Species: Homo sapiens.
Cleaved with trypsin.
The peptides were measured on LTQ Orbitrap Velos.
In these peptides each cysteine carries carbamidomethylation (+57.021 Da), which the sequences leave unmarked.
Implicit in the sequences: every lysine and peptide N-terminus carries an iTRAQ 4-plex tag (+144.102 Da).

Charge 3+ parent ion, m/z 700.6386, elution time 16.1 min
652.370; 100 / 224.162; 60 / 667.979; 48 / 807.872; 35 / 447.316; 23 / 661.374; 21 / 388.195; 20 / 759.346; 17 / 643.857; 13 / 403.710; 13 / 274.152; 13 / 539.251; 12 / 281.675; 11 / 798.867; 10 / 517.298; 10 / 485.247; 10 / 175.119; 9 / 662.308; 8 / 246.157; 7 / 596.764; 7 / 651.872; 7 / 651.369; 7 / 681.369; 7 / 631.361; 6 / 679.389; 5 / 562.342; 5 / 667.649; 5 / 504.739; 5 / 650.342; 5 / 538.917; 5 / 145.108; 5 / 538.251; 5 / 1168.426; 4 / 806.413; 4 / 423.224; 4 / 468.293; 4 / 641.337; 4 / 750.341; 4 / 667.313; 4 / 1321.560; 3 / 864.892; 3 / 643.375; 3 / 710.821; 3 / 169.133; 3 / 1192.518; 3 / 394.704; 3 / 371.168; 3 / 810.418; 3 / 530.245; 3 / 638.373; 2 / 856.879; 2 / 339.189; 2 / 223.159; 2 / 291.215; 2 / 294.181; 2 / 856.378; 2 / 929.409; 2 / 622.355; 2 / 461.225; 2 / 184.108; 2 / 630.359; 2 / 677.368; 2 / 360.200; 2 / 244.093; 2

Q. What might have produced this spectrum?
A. {"ENPPVEDS(ph)SDEDDKR": "probable, 90%", "ENPPVEDSS(ph)DEDDKR": "outside chance, 10%"}
These differ only in where the modification sits.

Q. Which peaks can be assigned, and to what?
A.
ion	m/z
cleaved tag	145.108
y1	175.119
y2^2+	224.162
a1	246.157
b1	274.152
y3^2+	281.675
int(PPV)	294.181
y4^2+	339.189
a2	360.200
b2-NH3	371.168
b2	388.195
y5-H2O^2+	394.704
y5^2+	403.710
int(PPVE)	423.224
y2	447.316
y6^2+	461.225
b3	485.247
y7^2+	504.739
int(PPVED)	538.251
y8-H3PO4^2+	539.251
y3	562.342
y9-H3PO4^2+	596.764
parent-H3PO4^3+	667.979
y4	677.368
b5	681.369
y11-H3PO4^2+	710.821
y12-H3PO4^2+	759.346
y5	806.413
y13-H3PO4^2+	807.872
b6	810.418
y14-H3PO4^2+	864.892
y9-H3PO4	1192.518
y10-H3PO4	1321.560

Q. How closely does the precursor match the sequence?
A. Calculation gives m/z 700.6385, hence an error of +0.2 ppm.

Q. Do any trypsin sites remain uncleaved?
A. 1 missed: after K14.